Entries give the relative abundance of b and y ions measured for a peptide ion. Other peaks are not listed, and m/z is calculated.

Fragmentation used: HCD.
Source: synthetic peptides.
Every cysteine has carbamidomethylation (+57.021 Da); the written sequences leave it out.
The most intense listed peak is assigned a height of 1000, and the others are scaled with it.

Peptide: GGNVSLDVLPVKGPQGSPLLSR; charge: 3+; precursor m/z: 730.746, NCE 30
115.050 [40] b2+,
175.119 [22] y1+,
229.093 [375] b3+,
262.151 [12] y2+,
328.162 [165] b4+,
375.235 [10] y3+,
477.772 [36] y9++,
506.283 [13] y10++,
528.278 [70] b6+,
570.330 [233] y11++,
585.372 [55] y5+,
619.864 [24] y12++,
643.305 [36] b7+,
668.391 [968] y13++,
672.404 [17] y6+,
724.933 [520] y14++,
729.425 [49] y7+,
742.373 [43] b8+,
774.467 [230] y15++,
831.981 [654] y16++,
855.457 [29] b9+,
857.484 [19] y8+,
888.523 [361] y17++,
932.039 [1000] y18++,
954.537 [116] y9+,
981.573 [77] y19++,
1011.558 [343] y10+,
1139.653 [56] y11+,
1238.722 [17] y12+,
1335.774 [179] y13+

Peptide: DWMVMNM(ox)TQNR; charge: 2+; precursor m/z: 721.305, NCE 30
175.119 [110] y1+,
289.162 [54] y2+,
302.114 [1000] b2+,
417.220 [61] y3+,
433.154 [445] b3+,
455.697 [49] y7++,
505.231 [14] y8++,
518.268 [134] y4+,
532.222 [103] b4+,
570.752 [21] y9++,
665.304 [100] y5+,
779.346 [336] y6+,
910.387 [705] y7+,
1009.455 [412] y8+,
1140.496 [241] y9+

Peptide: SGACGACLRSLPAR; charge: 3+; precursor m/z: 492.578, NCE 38
145.061 [401] b2+,
172.108 [7] y3++,
175.119 [259] y1+,
216.098 [74] b3+,
246.156 [15] y2+,
343.209 [146] y3+,
350.217 [21] y6++,
376.129 [4] b4+,
406.759 [51] y7++,
456.293 [42] y4+,
486.774 [101] y8++,
522.293 [140] y9++,
543.325 [135] y5+,
550.803 [1000] y10++,
630.819 [738] y11++,
666.337 [197] y12++,
694.848 [120] y13++

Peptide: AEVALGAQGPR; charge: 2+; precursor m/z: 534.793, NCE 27
175.119 [7] y1+,
201.087 [488] b2+,
300.155 [356] b3+,
329.193 [99] y3+,
349.701 [84] y7++,
371.193 [257] b4+,
434.754 [78] y9++,
457.252 [75] y4+,
484.277 [75] b5+,
528.289 [115] y5+,
541.298 [19] b6+,
585.310 [1000] y6+,
612.335 [18] b7+,
698.394 [522] y7+,
740.394 [9] b8+,
769.432 [574] y8+,
797.415 [6] b9+,
868.500 [232] y9+,
997.543 [2] y10+

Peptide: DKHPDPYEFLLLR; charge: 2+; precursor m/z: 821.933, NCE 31
175.119 [109] y1+,
244.129 [90] b2+,
381.188 [202] b3+,
478.241 [25] b4+,
525.803 [59] y8++,
593.268 [113] b5+,
631.843 [68] y10++,
661.440 [46] y5+,
700.372 [311] y11++,
764.420 [67] y12++,
1050.598 [632] y8+,
1165.625 [79] y9+,
1262.678 [1000] y10+

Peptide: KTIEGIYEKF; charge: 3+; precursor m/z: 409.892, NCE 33
166.086 [351] y1+,
230.150 [80] b2+,
293.647 [97] y4++,
294.181 [1000] y2+,
343.234 [147] b3+,
423.224 [304] y3+,
472.277 [95] b4+,
529.298 [641] b5+,
586.287 [496] y4+,
642.382 [104] b6+

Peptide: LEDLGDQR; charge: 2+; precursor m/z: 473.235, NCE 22
243.134 [554] b2+,
303.178 [132] y2+,
358.161 [259] b3+,
418.204 [24] y3+,
471.245 [74] b4+,
475.226 [384] y4+,
588.310 [185] y5+,
643.293 [25] b6+,
703.337 [1000] y6+,
832.380 [230] y7+

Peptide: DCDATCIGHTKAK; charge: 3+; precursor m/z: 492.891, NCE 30
147.113 [162] y1+,
218.150 [91] y2+,
276.065 [297] b2+,
346.245 [40] y3+,
391.092 [106] b3+,
447.293 [46] y4+,
457.747 [237] y8++,
508.271 [363] y9++,
543.790 [581] y10++,
584.352 [53] y5+,
601.303 [1000] y11++,
641.373 [305] y6+,
681.319 [50] y12++,
754.457 [88] y7+,
914.488 [93] y8+

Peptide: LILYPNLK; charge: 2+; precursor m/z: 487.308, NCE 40
147.113 [350] y1+,
227.175 [408] b2+,
260.197 [289] y2+,
374.240 [101] y3+,
471.293 [1000] y4+,
634.356 [212] y5+,
747.440 [164] y6+